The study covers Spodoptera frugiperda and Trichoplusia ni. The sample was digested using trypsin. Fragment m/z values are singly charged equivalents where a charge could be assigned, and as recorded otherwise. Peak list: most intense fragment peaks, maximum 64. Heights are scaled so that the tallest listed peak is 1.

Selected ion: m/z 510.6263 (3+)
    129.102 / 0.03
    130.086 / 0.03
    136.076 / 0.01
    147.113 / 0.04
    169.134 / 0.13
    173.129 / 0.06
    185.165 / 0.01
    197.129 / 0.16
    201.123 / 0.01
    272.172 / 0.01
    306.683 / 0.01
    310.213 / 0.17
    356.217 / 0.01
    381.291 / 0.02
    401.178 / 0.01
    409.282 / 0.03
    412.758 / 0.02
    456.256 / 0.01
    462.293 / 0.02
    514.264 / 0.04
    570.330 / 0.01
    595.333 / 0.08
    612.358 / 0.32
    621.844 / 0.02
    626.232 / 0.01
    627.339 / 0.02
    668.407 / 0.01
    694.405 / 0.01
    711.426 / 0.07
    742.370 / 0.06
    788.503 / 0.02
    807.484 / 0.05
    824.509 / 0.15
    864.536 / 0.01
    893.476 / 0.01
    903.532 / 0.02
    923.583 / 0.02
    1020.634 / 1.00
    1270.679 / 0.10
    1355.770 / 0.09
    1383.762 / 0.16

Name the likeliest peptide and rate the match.
- REDLLDVTRTALK (99%)

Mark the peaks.
1383.762 b12+, 1270.679 b11+, 1355.770 y12-H2O+, 742.370 b6+, 147.113 y1+, 514.264 b4+, 129.102 y1-H2O+, 130.086 y1-NH3+, 627.339 b5+, 788.503 y7+, 903.532 y8+, 401.178 b3+

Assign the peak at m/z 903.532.
m/z 903.532 corresponds to y8+, i.e. the last 8 residues (DVTRTALK), charge 1+.